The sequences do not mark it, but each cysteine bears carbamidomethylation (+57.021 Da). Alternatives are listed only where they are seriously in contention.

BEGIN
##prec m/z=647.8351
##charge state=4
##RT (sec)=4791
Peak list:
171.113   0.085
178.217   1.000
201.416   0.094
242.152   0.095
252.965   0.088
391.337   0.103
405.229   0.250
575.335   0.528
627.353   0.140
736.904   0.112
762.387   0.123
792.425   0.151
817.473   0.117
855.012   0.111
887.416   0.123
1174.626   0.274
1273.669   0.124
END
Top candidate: GLDK[GG]VMETQAQVDELK[GG]GIMVR
Conf.: speculative
Annotated peaks: {"171.11": "b2", "405.23": "y3", "575.34": "y5", "627.35": "b5", "736.90": "y12^2+", "792.43": "y13-17^2+", "817.47": "y6", "887.42": "b7", "1174.63": "y9"}

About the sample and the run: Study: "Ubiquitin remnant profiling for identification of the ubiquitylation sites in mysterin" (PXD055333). Sample: Homo sapiens. Conditions of this sample: strain: HEK293T; material: cells; extract: K-ε-GG ubiquitin remnant peptide enrichment. Protein cleavage by trypsin. Recorded with HCD fragmentation (instrument: Orbitrap Fusion Lumos).